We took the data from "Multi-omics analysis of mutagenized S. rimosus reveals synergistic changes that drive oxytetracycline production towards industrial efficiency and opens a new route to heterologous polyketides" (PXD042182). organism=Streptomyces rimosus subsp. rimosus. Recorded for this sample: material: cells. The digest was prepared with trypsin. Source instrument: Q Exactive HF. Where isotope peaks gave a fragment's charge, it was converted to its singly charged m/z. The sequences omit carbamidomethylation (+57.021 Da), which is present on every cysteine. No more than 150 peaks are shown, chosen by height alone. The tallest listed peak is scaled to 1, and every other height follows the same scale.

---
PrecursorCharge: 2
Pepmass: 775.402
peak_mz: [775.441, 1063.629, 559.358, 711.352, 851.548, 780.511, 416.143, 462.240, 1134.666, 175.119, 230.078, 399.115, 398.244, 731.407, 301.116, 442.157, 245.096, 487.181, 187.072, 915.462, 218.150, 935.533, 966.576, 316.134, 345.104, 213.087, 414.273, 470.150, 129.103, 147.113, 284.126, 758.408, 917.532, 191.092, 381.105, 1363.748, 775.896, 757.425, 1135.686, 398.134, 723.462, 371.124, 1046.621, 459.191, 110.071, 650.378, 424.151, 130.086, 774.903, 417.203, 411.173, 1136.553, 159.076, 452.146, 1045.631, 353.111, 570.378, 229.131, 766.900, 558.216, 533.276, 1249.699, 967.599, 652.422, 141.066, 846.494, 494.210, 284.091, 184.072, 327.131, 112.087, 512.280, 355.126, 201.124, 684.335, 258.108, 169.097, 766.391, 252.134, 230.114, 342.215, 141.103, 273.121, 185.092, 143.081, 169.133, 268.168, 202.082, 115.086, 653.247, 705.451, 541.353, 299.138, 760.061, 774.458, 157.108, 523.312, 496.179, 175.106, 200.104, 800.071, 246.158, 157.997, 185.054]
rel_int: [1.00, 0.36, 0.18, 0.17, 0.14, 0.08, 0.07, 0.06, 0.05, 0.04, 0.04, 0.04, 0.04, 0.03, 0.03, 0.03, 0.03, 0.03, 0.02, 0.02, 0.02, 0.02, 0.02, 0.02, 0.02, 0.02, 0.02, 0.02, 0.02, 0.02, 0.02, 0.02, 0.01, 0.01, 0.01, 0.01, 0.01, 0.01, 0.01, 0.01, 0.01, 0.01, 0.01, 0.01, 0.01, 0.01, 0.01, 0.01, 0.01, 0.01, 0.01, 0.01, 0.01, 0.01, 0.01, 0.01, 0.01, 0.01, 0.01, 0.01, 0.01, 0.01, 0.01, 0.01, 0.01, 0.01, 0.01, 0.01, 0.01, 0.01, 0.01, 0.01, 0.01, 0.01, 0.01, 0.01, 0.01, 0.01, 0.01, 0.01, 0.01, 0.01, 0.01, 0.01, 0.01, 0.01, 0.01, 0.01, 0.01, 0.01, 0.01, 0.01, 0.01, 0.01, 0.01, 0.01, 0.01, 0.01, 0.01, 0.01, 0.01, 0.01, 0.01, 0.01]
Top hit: ADNDAPDAPLRPVAK (confidence 99%)
PTMs: none | Molecular formula: C66H108N20O23 | Share of listed intensity explained: 36% | Bonds covered: 11 of 14 | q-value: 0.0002 | Measured neutral mass: 1548.789 Da
Fragment ions: y1 at 147.113; y2 at 218.150; y4 at 414.273; y5 at 570.378; y7 at 780.511; y8 at 851.548; y9 at 966.576; y10 at 1063.629; y11 at 1134.666; y12 at 1249.699; y13 at 1363.748; b2 at 187.072; b3 at 301.116; b4 at 416.143; b5 at 487.181; y1-H2O at 129.103; y1-NH3 at 130.086; y2-NH3 at 201.124; y10-H2O++ at 523.312; b3-NH3 at 284.091; b4-H2O at 398.134; b4-NH3 at 399.115; b5-NH3 at 470.150; a2 at 159.076; a3 at 273.121; AP-CO internal at 141.103; AP internal at 169.097; PD-CO internal at 185.092; DN-CO internal at 202.082; PD internal at 213.087; DN internal at 230.078; PVA internal at 268.168; DAP internal at 284.126; DND internal at 345.104; immonium R-NH3 at 112.087